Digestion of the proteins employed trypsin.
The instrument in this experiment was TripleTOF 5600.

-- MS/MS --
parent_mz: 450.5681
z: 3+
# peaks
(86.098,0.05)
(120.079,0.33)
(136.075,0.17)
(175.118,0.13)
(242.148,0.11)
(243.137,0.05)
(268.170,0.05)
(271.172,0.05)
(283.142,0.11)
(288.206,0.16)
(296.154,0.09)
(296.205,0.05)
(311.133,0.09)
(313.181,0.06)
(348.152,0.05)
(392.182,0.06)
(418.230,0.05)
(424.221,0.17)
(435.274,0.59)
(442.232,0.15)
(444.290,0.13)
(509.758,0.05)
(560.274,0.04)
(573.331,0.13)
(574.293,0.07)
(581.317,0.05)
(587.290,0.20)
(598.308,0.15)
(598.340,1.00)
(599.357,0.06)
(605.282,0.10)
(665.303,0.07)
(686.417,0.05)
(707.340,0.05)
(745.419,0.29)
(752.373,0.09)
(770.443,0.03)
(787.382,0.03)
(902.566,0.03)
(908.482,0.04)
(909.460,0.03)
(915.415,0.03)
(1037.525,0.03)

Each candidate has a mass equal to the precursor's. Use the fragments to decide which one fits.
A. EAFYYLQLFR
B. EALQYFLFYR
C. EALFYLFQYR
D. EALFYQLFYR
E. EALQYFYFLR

The answer is E.

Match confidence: 0.98
Ions assigned: 598.340 y4 | 435.274 y3 | 120.079 imm(F) | 745.419 y5 | 587.290 b5-H2O | 136.075 imm(Y) | 424.221 b4-H2O | 288.206 y2 | 442.232 b4 | 175.118 y1 | 605.282 b5 | 752.373 b6 | 86.098 imm(L/I) | 271.172 y2-NH3 | 581.317 y4-NH3 | 908.482 y6 | 915.415 b7